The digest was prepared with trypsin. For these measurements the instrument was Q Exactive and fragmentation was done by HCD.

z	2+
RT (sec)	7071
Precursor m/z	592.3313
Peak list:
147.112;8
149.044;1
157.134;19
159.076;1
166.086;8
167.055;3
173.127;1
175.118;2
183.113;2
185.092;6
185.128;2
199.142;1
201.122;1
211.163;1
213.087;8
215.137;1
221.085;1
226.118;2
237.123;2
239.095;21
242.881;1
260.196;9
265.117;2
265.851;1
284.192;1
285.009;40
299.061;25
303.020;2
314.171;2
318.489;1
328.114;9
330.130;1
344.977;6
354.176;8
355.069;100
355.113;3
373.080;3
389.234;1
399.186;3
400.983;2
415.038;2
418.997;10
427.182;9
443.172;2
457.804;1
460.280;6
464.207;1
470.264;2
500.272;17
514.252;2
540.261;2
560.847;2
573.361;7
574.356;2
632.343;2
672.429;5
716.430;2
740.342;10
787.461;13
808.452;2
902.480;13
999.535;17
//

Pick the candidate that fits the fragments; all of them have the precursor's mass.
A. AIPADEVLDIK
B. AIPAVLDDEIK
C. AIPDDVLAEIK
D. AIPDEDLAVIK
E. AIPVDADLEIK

The answer is C. Matched b and y ions stand at 7 for A, 7 for B, 11 for C, 7 for D and 7 for E.

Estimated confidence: 99%
Annotated peaks:
147.112	y1
157.134	a2
185.128	b2
260.196	y2
314.171	internal LAE
328.114	internal PDD
330.130	internal DDV
389.234	y3
427.182	internal PDDV
460.280	y4
500.272	y9++
573.361	y5
672.429	y6
787.461	y7
902.480	y8
999.535	y9